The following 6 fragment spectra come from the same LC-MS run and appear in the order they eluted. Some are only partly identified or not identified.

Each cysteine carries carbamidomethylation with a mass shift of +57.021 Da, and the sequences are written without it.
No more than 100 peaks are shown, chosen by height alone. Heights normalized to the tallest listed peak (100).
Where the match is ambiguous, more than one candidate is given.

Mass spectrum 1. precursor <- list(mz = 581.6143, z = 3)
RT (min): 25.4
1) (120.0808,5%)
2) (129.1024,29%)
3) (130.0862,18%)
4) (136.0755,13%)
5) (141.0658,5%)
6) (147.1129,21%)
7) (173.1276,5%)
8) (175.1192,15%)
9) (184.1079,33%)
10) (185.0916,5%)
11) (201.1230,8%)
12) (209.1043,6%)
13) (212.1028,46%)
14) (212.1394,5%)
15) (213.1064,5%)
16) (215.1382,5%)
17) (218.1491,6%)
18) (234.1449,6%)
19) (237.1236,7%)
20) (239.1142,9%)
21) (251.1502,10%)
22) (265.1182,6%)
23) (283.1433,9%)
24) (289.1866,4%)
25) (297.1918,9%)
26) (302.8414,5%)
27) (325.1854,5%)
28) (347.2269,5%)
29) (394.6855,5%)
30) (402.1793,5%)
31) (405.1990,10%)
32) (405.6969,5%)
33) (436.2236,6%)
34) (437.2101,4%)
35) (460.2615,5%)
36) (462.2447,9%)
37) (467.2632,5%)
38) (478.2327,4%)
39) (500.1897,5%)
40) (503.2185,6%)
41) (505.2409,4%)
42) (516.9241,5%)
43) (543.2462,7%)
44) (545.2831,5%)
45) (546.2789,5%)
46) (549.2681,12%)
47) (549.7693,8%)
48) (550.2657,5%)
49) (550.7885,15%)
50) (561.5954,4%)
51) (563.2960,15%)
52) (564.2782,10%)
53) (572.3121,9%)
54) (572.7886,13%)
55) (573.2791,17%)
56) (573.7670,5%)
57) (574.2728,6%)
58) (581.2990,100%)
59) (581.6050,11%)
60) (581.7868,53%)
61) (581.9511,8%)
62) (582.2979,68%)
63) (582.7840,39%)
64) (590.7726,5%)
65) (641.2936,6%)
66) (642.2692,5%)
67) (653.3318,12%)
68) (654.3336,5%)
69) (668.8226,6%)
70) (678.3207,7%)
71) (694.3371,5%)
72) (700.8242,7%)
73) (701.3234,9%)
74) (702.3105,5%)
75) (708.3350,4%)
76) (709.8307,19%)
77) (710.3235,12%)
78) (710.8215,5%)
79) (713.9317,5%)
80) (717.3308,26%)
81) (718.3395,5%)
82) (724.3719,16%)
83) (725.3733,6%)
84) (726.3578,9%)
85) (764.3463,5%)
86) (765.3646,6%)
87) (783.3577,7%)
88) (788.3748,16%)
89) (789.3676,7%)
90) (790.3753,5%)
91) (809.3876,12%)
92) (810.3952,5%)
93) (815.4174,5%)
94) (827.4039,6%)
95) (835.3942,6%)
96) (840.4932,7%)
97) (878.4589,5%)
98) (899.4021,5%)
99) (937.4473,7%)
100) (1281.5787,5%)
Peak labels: y1-H2O+ = 129.1024; y1-NH3+ = 130.0862; imm(Y) = 136.0755; b1+ = 141.0658; y1+ = 147.1129; a2+ = 184.1079; y2-NH3+ = 201.1230; b2+ = 212.1028; b2+ iso1 = 213.1064; y2+ = 218.1491; internal TY-CO = 237.1236; internal HT = 239.1142; internal IH = 251.1502; internal TY = 265.1182; y3+ = 289.1866; a3+ = 297.1918; b3+ = 325.1854; y8++ = 394.6855; internal HTY = 402.1793; b7-H2O++ = 405.1990; b7-H2O++ iso1 = 405.6969; y4+ = 436.2236; b4+ = 462.2447; b8++ = 478.2327; b9-NH3++ = 505.2409; b5-H2O+ = 545.2831; b5+ = 563.2960; y5+ = 573.2791; y11++ = 590.7726; y12++ = 641.2936; y7-CH4SO+ = 653.3318; y7-CH4SO+ iso1 = 654.3336; y13-H2O++ = 700.8242; y13-NH3++ = 701.3234; b6-H2O+ = 708.3350; y13++ = 709.8307; y7+ = 717.3308; y7+ iso1 = 718.3395; y8-CH4SO+ = 724.3719; y8-CH4SO+ iso1 = 725.3733; b6+ = 726.3578; y8+ = 788.3748; b7-H2O+ = 809.3876; b7-H2O+ iso1 = 810.3952; b7+ = 827.4039; y9-NH3+ = 899.4021; b8-H2O+ = 937.4473; y12+ = 1281.5787
Top hit: (+26.02)-NAIHTYTQAGSHM(+15.99)AAK
Confidence: fairly high, 85%
Other candidates: something else - very low, 15%
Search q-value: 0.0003; Source protein: Catalase (Cat, P24270); Organism: Mus musculus; Order taken from the database: G10-S11

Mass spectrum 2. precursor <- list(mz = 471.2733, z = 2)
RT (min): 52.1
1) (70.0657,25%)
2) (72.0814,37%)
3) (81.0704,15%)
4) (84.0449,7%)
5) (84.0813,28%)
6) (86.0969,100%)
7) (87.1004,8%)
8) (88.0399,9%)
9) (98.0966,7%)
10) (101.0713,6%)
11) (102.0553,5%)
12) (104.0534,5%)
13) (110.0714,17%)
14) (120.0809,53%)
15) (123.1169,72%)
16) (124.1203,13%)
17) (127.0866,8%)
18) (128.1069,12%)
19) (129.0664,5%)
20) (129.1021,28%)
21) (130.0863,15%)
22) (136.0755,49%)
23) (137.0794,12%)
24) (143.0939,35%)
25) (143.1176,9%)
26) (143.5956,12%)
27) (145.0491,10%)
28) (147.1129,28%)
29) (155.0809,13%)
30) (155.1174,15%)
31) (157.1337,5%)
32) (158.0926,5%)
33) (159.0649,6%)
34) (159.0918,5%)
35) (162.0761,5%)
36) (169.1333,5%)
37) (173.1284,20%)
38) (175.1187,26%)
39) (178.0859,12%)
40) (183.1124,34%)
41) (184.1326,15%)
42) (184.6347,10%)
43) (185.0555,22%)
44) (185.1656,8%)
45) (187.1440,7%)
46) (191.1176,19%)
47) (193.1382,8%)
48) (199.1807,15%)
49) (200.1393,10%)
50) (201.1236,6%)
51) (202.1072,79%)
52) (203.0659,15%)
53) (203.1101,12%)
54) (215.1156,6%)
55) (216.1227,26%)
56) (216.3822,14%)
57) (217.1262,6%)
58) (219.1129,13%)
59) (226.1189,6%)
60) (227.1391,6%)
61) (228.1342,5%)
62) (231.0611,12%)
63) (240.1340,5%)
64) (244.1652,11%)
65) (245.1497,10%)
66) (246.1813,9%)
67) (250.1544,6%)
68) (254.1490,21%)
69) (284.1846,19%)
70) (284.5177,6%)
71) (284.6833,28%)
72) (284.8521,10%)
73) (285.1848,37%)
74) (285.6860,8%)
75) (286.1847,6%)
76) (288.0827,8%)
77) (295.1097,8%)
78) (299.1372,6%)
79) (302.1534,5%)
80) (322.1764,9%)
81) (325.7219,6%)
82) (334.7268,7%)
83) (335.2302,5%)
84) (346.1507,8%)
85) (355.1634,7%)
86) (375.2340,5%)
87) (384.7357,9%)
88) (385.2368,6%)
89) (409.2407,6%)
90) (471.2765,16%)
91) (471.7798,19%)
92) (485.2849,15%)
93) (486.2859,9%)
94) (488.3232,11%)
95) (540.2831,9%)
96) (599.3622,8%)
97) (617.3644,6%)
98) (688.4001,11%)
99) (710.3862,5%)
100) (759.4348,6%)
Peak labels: imm(V) = 72.0814; imm(E-H2O) = 84.0449; imm(L/I) = 86.0969; imm(L/I) iso1 = 87.1004; a1+ = 98.0966; imm(E) = 102.0553; a2+ = 155.1174; y1-NH3+ = 158.0926; y1+ = 175.1187; b2+ = 183.1124; b3+ = 254.1490; y3+ = 375.2340; p++ = 471.2765; y4+ = 488.3232; y5+ = 617.3644; y6+ = 688.4001; y7+ = 759.4348
Top hit: (+26.02)-VGAAEIISR
Confidence: medium, 70%
Other candidates: something else - very low, 30%

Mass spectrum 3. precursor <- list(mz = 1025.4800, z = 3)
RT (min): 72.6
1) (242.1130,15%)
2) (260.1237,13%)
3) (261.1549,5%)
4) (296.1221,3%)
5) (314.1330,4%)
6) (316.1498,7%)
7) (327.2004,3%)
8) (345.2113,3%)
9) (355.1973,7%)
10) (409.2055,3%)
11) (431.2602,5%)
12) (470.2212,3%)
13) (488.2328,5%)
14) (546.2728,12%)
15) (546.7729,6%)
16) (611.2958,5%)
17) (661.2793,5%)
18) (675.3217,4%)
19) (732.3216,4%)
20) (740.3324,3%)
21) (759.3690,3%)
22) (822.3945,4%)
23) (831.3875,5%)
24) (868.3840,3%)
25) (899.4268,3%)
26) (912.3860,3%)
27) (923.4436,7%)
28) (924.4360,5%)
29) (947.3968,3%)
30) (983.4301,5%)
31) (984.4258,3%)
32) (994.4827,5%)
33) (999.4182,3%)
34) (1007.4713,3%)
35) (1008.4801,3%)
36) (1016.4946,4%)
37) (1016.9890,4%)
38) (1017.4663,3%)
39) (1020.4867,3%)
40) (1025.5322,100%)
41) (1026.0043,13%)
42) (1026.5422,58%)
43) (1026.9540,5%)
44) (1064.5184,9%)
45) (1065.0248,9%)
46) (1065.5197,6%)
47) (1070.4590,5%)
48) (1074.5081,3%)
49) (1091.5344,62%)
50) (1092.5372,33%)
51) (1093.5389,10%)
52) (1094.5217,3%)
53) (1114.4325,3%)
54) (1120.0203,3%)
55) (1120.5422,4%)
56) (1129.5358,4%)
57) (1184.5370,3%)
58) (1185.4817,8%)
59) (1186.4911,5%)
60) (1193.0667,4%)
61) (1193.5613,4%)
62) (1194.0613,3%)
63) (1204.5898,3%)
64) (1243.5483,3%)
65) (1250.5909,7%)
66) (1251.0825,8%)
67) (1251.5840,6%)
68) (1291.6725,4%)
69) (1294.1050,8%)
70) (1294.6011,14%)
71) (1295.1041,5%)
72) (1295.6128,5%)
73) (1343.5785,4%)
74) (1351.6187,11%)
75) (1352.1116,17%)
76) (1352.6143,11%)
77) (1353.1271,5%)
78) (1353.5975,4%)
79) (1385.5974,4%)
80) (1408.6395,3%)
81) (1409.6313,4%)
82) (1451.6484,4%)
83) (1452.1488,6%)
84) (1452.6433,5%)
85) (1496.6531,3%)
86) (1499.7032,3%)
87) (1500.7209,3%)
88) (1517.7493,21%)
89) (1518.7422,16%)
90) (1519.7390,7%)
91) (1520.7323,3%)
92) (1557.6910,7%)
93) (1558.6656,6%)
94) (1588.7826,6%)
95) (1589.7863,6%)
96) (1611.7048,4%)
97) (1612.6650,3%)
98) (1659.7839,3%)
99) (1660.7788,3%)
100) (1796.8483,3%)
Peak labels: b3-H2O+ = 242.1130; b3+ = 260.1237; y2+ = 261.1549; internal PES-H2O = 296.1221; internal PES = 314.1330; internal SID = 316.1498; b4-H2O+ = 355.1973; y4+ = 431.2602; b5-H2O+ = 470.2212; b5+ = 488.2328; y10++ = 546.2728; y10++ iso1 = 546.7729; internal PYAHAA = 611.2958; internal PATFED = 661.2793; y6+ = 675.3217; y14++ = 759.3690; y7+ = 822.3945; y8+ = 923.4436; b9+ = 947.3968; b19-H2O++ = 983.4301; y9+ = 994.4827; y19-NH3++ = 1007.4713; y20++ = 1064.5184; y20++ iso1 = 1065.0248; y20++ iso2 = 1065.5197; y10-NH3+ = 1074.5081; y10+ = 1091.5344; y10+ iso1 = 1092.5372; y10+ iso2 = 1093.5389; y21-H2O++ = 1120.0203; y21-NH3++ = 1120.5422; y22-NH3++ = 1184.5370; y22++ = 1193.0667; y22++ iso1 = 1193.5613; y22++ iso2 = 1194.0613; y23++ = 1250.5909; y23++ iso1 = 1251.0825; y23++ iso2 = 1251.5840; y12+ = 1291.6725; y24++ = 1294.1050; y24++ iso1 = 1294.6011; y24++ iso2 = 1295.1041; y24++ iso3 = 1295.6128; y25++ = 1351.6187; y25++ iso1 = 1352.1116; y25++ iso2 = 1352.6143; y25++ iso3 = 1353.1271; y27++ = 1451.6484; y27++ iso1 = 1452.1488; y27++ iso2 = 1452.6433; y14-NH3+ = 1500.7209; y14+ = 1517.7493; y14+ iso1 = 1518.7422; y14+ iso2 = 1519.7390; y14+ iso3 = 1520.7323; b15+ = 1557.6910; y15+ = 1588.7826; y15+ iso1 = 1589.7863; y17+ = 1796.8483
Top hit: TASIDSN(+0.98)QEPYAHAAPESIPATFEDAVNK
Confidence: fairly high, 95%
Formula: C133H200N34O50; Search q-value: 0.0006; Source protein: NAD-dependent malic enzyme, mitochondrial (Me2, Q99KE1); Organism: Mus musculus; Order taken from the database: T1-A2, Q8-E9, P10-A12, H13-A14, P16-E17, S18-I19, E24-D25, A26-V27, N28-K29

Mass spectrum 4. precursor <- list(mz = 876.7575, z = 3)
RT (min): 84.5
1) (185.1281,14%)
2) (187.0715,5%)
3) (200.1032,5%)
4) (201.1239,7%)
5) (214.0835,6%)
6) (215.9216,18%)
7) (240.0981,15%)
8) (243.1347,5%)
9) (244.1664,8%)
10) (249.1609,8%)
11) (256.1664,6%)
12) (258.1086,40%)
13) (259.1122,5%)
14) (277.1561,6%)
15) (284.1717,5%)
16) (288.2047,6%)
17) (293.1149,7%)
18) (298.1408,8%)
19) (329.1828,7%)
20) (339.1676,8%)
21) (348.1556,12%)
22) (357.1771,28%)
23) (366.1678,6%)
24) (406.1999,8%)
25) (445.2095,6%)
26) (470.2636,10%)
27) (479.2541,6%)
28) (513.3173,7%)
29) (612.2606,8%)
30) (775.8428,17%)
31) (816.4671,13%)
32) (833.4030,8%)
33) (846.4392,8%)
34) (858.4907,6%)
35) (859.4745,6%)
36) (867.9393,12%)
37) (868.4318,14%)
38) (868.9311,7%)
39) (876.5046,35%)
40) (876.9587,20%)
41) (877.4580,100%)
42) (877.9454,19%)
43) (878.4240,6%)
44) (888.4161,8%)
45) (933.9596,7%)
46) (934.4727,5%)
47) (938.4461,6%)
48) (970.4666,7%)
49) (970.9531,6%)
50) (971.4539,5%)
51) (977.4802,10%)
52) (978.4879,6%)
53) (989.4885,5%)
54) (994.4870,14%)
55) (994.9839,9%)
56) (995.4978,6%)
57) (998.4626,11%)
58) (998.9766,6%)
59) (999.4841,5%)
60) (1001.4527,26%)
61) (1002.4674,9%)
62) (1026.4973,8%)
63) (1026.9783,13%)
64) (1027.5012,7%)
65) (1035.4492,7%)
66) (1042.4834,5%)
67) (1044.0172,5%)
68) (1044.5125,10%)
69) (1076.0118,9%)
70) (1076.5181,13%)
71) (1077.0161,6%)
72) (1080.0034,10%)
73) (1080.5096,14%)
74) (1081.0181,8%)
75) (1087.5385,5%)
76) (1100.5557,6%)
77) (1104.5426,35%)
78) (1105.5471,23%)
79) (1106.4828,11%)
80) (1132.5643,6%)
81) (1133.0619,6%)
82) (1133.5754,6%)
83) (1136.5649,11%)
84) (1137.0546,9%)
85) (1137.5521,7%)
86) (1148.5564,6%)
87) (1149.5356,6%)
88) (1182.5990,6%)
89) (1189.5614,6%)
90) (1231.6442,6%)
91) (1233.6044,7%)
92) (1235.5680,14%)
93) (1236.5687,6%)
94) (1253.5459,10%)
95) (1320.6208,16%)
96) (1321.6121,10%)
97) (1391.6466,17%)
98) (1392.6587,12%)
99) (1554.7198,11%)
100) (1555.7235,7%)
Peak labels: b2-H2O+ = 240.0981; b2+ = 258.1086; b2+ iso1 = 259.1122; y2+ = 284.1717; a3+ = 329.1828; b3-H2O+ = 339.1676; b3+ = 357.1771; internal LYE = 406.1999; b4+ = 470.2636; y16++ = 933.9596; y8-H2O+ = 989.4885; y17++ = 998.4626; y18++ = 1080.0034; y18++ iso1 = 1080.5096; y18++ iso2 = 1081.0181; y9-NH3+ = 1087.5385; y9+ = 1104.5426; y9+ iso1 = 1105.5471; y19++ = 1136.5649; y10+ = 1233.6044; y11+ = 1320.6208; y12+ = 1391.6466; y12+ iso1 = 1392.6587; y13+ = 1554.7198; y13+ iso1 = 1555.7235
Top hit: (+42.01)-TNVLYELAQYASEPSEQEHLHK
Confidence: fairly high, 90%
Formula: C116H174N30O40; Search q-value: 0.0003; Source protein: NADPH--cytochrome P450 reductase (Por, P37040); Organism: Mus musculus; Order taken from the database: T1-N2, L7-Q9, P14-L20, H21-K22

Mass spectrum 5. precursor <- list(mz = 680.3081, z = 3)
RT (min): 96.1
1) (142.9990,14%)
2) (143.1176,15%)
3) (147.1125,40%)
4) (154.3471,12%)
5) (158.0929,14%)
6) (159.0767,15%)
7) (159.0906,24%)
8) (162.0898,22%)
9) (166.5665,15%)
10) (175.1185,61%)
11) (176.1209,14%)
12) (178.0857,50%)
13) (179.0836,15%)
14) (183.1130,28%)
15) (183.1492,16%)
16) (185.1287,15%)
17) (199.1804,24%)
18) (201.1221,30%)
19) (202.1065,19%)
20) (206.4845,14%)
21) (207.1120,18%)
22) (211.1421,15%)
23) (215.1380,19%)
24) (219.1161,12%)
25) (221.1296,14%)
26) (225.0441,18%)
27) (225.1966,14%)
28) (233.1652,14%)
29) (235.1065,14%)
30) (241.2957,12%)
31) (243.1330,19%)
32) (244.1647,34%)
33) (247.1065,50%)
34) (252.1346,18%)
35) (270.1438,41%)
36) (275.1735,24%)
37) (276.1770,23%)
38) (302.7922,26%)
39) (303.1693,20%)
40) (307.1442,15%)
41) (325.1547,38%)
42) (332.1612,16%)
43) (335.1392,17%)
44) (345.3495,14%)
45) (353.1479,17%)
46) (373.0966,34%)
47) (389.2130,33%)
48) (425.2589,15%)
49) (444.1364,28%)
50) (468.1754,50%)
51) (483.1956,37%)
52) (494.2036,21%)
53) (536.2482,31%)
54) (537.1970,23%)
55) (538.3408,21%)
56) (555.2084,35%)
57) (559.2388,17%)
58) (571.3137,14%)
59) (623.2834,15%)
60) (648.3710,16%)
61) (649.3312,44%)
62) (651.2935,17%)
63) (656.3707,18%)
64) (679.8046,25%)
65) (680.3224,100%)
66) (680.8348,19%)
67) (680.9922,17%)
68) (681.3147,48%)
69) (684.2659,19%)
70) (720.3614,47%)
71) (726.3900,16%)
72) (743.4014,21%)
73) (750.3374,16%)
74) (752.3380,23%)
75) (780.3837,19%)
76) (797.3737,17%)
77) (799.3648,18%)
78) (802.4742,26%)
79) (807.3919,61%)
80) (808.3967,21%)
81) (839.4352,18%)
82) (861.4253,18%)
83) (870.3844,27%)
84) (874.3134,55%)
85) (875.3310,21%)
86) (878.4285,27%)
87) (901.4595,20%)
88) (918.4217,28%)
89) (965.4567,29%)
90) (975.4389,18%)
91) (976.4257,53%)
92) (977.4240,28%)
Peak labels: y1+ = 147.1125; a1+ = 178.0857; y2-NH3+ = 201.1221; a2+ = 325.1547; internal AIM(+15.99) = 332.1612; b2-H2O+ = 335.1392; b2+ = 353.1479; y4+ = 389.2130; b3+ = 468.1754; y5+ = 536.2482; b4-H2O+ = 537.1970; b4+ = 555.2084; y6+ = 649.3312; y7-CH4SO+ = 656.3707; b5-H2O+ = 684.2659; y7+ = 720.3614; y8-CH4SO+ = 743.4014; y8+ = 807.3919; y8+ iso1 = 808.3967; y9-NH3+ = 861.4253; b7+ = 874.3134; y9+ = 878.4285; y10+ = 965.4567
Top hit: (+42.01)-YFDSFGDLSSASAIM(+15.99)GNAK
Confidence: fairly high, 85%
Other candidates: something else - very low, 15%
Formula: C89H131N21O32S; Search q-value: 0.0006; Order taken from the database: Y1-F2, F5-D7, L8-S9, G16-A18

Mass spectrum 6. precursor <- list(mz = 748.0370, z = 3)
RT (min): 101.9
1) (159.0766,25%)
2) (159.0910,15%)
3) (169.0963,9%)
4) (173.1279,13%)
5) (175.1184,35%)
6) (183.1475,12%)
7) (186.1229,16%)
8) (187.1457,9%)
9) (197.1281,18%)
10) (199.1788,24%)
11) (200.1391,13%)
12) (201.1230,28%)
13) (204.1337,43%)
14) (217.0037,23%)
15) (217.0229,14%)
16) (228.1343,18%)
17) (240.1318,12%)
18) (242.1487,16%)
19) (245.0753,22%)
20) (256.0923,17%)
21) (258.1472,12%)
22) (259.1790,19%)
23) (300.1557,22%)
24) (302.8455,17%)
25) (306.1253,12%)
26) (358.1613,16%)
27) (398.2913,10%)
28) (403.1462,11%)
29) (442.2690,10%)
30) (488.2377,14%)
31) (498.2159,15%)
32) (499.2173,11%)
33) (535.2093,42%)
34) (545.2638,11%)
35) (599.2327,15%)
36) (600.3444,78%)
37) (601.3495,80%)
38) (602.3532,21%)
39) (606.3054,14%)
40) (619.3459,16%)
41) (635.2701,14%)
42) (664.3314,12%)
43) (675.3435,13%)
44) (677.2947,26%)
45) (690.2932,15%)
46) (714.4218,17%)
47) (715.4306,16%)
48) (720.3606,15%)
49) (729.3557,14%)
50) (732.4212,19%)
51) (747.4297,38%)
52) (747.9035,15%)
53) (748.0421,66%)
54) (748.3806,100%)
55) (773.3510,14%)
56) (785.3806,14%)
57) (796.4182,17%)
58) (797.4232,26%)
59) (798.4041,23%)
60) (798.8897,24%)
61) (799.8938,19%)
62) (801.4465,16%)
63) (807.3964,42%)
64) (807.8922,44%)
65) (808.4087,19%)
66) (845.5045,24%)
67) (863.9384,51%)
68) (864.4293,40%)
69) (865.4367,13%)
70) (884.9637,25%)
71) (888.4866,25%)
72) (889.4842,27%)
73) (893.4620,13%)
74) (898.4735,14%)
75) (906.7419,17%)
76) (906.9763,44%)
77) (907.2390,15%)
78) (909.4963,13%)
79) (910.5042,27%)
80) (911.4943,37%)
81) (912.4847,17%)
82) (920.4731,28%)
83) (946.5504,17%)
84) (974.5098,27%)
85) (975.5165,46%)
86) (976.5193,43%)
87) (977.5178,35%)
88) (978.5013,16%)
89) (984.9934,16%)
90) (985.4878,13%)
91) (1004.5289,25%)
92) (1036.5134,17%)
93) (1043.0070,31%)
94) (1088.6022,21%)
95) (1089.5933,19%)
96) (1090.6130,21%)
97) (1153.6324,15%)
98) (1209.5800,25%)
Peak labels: b2+ = 159.0766; y2-H2O+ = 186.1229; y4-NH3++ = 201.1230; y2+ = 204.1337; b3-H2O+ = 256.0923; internal DEL = 358.1613; b4+ = 403.1462; b5-H2O+ = 498.2159; y6+ = 619.3459; y7-H2O+ = 714.4218; y7-H2O+ iso1 = 715.4306; y13-H2O++ = 720.3606; y13++ = 729.3557; y7+ = 732.4212; y15-H2O++ = 798.4041; y15-NH3++ = 798.8897; y15++ = 807.3964; y15++ iso1 = 807.8922; y8+ = 845.5045; y16++ = 863.9384; y17-H2O++ = 911.4943; y17++ = 920.4731; y9+ = 946.5504; y18++ = 984.9934; y18++ iso1 = 985.4878
Top hit: GTDELLGVMDQVTIINSTLGK + a calcium ion in place of two protons (+37.947 Da) (site open)
Confidence: fairly high, 90%
Source protein: 2-amino-3-ketobutyrate coenzyme A ligase, mitochondrial (Gcat, O88986); Organism: Mus musculus

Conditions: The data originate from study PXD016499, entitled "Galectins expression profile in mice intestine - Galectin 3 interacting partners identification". Organism: Mus musculus. The protease used was trypsin. For these spectra the fragmentation method was HCD.